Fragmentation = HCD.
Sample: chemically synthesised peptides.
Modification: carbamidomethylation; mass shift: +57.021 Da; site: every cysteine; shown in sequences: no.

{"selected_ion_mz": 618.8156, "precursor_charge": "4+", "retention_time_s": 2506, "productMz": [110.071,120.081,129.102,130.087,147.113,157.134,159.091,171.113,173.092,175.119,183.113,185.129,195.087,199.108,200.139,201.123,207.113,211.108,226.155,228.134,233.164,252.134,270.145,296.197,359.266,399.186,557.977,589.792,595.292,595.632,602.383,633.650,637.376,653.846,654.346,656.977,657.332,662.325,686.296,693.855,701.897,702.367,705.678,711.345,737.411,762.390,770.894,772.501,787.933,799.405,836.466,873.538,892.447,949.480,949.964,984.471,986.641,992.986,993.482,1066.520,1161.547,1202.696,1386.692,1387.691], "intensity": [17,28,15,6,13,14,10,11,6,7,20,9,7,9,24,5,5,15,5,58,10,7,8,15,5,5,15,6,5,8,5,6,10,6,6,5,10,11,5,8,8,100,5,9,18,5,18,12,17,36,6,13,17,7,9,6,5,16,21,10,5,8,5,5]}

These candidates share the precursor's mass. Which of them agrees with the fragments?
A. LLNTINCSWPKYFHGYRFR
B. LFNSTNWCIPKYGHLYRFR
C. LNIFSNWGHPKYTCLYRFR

C - LNIFSNWGHPKYTCLYRFR.

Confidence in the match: 99%
Assignments:
110.071 imm(H)
120.081 imm(F)
159.091 imm(W)
175.119 y1
195.087 int GH
200.139 a2
211.108 b2-17
226.155 int PK
228.134 b2
589.792 y8^2
653.846 y9^2
654.346 y9^2 iso1
662.325 y15^3
693.855 y10-17^2
702.367 y10^2
711.345 y16^3
737.411 y5-17
762.390 y11-17^2
770.894 y11^2
799.405 y12^2
892.447 y13^2
984.471 y15-17^2
992.986 y15^2
993.482 y15^2 iso1
1066.520 y16^2
1161.547 y8-17
1386.692 y10-17
1387.691 y10-17 iso1